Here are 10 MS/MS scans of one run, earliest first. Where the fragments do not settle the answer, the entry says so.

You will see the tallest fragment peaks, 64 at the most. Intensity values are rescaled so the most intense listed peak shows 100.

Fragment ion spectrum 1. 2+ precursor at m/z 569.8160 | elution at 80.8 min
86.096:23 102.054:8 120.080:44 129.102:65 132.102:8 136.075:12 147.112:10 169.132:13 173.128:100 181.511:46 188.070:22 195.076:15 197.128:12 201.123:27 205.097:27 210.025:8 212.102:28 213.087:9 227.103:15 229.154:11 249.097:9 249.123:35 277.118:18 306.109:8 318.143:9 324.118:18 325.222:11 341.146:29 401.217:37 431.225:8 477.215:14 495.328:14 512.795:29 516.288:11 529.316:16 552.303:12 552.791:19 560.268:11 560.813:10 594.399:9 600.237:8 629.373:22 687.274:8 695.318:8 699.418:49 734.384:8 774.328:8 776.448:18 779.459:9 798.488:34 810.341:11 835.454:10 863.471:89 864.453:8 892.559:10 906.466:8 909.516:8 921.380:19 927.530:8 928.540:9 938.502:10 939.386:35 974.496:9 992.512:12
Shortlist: {"NPEVGLKPVW": "firm, 99%"}
Fragment matches: 205.097 = y1, 401.217 = y3, 529.316 = y4, 699.418 = y6, 798.488 = y7, 927.530 = y8, 512.795 = y9++, 212.102 = b2, 341.146 = b3, 909.516 = y8-H2O, 195.076 = b2-NH3, 324.118 = b3-NH3, 560.813 = parent-H2O++, 325.222 = internal-KPV, 86.096 = immonium L/I, 102.054 = immonium E, 928.540 = y8 13C

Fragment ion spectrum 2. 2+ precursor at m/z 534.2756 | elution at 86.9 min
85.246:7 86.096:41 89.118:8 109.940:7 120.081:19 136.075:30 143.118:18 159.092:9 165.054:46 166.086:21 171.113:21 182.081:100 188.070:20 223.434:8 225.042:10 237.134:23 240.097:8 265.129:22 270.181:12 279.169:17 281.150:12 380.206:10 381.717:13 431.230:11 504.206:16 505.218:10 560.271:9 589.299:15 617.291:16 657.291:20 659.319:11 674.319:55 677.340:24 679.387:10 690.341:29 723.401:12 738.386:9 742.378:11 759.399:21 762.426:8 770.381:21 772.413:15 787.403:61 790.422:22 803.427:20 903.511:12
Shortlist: {"AVLM[Oxidation]ENIVY": "firm, 99%"}
Fragment matches: 182.081 = y1, 281.150 = y2, 171.113 = b2, 431.230 = b4, 560.271 = b5, 674.319 = b6, 787.403 = b7, 657.291 = b6-NH3, 723.401 = b7-CH4SO, 770.381 = b7-NH3, 143.118 = a2, 86.096 = immonium L/I, 136.075 = immonium Y

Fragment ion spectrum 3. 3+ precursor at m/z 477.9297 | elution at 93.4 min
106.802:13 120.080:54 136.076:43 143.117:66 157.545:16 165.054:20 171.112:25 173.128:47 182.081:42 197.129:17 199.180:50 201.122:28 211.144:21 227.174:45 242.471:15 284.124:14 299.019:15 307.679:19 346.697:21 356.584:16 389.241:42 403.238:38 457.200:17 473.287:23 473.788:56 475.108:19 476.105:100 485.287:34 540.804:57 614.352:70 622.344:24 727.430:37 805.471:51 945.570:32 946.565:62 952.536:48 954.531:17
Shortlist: {"RVHLEGIFQAVY": "good, 90%"}
Fragment matches: 182.081 = y1, 346.697 = b6++, 805.471 = b7, 403.238 = b7++, 952.536 = b8, 540.804 = b9++, 120.080 = b2-NH3++, 136.076 = immonium Y

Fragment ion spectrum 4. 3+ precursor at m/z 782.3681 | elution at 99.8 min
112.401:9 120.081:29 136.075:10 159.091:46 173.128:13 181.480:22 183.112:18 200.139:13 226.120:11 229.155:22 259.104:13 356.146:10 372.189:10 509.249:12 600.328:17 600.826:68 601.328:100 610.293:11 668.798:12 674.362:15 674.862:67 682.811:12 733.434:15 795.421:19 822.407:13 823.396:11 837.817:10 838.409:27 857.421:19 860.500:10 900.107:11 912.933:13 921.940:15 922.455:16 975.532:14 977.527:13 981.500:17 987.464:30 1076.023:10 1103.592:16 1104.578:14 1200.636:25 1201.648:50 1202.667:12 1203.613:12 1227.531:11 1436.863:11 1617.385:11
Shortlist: {"GSNLMEHTEIDHWLEFSATK": "good, 90%"}
Fragment matches: 795.421 = y7, 981.500 = y8, 857.421 = y14++, 921.940 = y15++, 987.464 = y16++, 259.104 = b3, 372.189 = b4, 1227.531 = b11, 682.811 = b12++, 912.933 = y15-H2O++, 120.081 = immonium F, 159.091 = immonium W

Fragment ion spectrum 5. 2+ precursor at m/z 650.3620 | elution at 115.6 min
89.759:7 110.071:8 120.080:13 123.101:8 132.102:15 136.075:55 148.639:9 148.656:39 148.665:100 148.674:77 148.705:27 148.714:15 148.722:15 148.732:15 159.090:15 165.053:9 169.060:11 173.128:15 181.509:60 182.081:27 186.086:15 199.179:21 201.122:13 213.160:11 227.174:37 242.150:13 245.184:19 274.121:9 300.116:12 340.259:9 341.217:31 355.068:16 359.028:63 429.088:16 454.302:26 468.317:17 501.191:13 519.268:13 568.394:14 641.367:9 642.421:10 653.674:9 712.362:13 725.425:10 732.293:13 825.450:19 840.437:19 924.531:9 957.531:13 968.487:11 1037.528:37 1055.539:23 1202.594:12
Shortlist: {"LLLQGEADQSLL": "firm, 99%"}
Fragment matches: 132.102 = y1, 245.184 = y2, 227.174 = b2, 340.259 = b3, 468.317 = b4, 725.425 = b7, 840.437 = b8, 968.487 = b9, 1055.539 = b10, 1037.528 = b10-H2O, 199.179 = a2, 641.367 = parent-H2O++

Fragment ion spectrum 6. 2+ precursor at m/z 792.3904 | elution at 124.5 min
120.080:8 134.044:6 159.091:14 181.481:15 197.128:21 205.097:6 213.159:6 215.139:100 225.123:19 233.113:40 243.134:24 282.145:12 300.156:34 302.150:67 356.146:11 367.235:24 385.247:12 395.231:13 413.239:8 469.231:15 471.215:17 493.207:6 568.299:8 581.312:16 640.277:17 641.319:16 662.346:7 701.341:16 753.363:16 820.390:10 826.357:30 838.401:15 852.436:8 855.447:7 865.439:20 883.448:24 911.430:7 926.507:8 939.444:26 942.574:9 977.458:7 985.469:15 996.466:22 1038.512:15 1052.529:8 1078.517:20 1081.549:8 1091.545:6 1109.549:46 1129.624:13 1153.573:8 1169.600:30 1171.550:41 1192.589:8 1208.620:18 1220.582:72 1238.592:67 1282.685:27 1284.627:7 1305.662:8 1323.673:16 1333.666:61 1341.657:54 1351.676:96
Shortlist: {"EIGLWFHPEELVD": "firm, 99%"}
Fragment matches: 134.044 = y1, 233.113 = y2, 701.341 = y6, 838.401 = y7, 985.469 = y8, 1171.550 = y9, 1284.627 = y10, 1341.657 = y11, 243.134 = b2, 300.156 = b3, 413.239 = b4, 883.448 = b7, 1109.549 = b9, 1238.592 = b10, 1351.676 = b11, 820.390 = y7-H2O, 225.123 = b2-H2O, 282.145 = b3-H2O, 395.231 = b4-H2O, 581.312 = b5-H2O, 865.439 = b7-H2O, 1091.545 = b9-H2O, 1220.582 = b10-H2O, 1333.666 = b11-H2O, 215.139 = a2, 385.247 = a4, 1081.549 = a9, 1323.673 = a11, 213.159 = internal-LV, 356.146 = internal-PEE, 469.231 = internal-PEEL, 471.215 = internal-WFH, 493.207 = internal-HPEE, 568.299 = internal-PEELV, 120.080 = immonium F, 159.091 = immonium W

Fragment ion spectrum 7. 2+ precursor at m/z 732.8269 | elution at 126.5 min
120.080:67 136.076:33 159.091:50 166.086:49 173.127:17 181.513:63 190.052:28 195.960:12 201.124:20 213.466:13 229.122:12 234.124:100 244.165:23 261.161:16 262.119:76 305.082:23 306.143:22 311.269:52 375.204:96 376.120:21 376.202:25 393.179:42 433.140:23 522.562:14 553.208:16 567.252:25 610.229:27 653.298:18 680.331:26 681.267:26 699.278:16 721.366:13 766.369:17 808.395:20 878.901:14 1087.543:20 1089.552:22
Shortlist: {"NFLYDIAGC[Carbamidomethyl]SGTF": "fair, 80%"}
Fragment matches: 166.086 = y1, 699.278 = y7, 262.119 = b2, 375.204 = b3, 653.298 = b5, 766.369 = b6, 306.143 = y3-H2O, 393.179 = y4-H2O, 553.208 = y5-H2O, 610.229 = y6-H2O, 681.267 = y7-H2O, 234.124 = a2, 261.161 = internal-FL, 120.080 = immonium F, 136.076 = immonium Y

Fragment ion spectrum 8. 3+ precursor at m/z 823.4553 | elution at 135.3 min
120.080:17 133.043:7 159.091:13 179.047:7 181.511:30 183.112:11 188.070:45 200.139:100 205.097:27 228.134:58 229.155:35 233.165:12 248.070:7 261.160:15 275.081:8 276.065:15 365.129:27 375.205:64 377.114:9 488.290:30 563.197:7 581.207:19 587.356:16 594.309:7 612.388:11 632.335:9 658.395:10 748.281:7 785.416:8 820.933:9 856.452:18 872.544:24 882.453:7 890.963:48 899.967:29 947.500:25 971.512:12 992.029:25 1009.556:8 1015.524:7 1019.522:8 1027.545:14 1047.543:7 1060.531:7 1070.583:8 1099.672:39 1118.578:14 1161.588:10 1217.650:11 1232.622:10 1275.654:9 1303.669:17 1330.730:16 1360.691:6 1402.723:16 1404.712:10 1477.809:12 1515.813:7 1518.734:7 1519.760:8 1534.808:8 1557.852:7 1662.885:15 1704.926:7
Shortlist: {"VDLHLLNHDGNIIDAASIAAIVAL": "fair, 80%"}
Fragment matches: 785.416 = b14++, 820.933 = b15++, 856.452 = b16++, 899.967 = b17++, 992.029 = b19++, 1027.545 = b20++, 890.963 = b17-H2O++, 947.500 = b18-H2O++

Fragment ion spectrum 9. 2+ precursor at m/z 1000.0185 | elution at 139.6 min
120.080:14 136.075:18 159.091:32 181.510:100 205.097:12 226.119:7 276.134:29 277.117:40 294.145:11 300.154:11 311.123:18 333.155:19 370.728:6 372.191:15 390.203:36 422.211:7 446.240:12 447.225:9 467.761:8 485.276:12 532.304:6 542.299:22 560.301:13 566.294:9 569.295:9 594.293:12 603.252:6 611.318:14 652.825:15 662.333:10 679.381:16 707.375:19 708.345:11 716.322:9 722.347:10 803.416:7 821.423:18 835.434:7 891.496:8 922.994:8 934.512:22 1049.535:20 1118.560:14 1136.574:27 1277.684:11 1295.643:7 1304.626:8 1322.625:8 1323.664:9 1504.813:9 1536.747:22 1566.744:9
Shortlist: {"HNAVNATLIDSWVDIAIF": "good, 90%"}
Fragment matches: 422.211 = b4, 708.345 = b7, 821.423 = b8, 934.512 = b9, 467.761 = b9++, 1049.535 = b10, 1136.574 = b11, 1322.625 = b12, 1536.747 = b14, 560.301 = y5-H2O, 803.416 = b8-H2O, 1118.560 = b11-H2O, 1304.626 = b12-H2O, 652.825 = b12-H2O++, 300.154 = internal-DIA, 120.080 = immonium F, 159.091 = immonium W

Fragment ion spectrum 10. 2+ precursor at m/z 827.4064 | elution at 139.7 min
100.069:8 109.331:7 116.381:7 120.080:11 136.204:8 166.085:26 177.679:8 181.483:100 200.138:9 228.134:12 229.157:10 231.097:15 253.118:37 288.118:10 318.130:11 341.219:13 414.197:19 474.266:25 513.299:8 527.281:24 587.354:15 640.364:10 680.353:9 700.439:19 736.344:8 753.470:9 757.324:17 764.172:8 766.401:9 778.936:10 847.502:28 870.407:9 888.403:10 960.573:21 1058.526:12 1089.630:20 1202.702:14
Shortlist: {"EGTIGDMAILGITESF": "good, 90%"}
Fragment matches: 166.085 = y1, 253.118 = y2, 766.401 = y7, 288.118 = b3, 888.403 = b9, 1058.526 = b11, 757.324 = b8-H2O, 870.407 = b9-H2O, 318.130 = internal-TES, 120.080 = immonium F

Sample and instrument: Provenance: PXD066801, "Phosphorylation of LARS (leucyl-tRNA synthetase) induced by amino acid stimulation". The sample was prepared from Homo sapiens. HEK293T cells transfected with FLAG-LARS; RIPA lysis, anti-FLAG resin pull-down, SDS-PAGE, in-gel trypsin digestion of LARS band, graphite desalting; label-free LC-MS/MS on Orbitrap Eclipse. enzyme=trypsin. The mass spectrometer used for acquisition was Orbitrap Eclipse.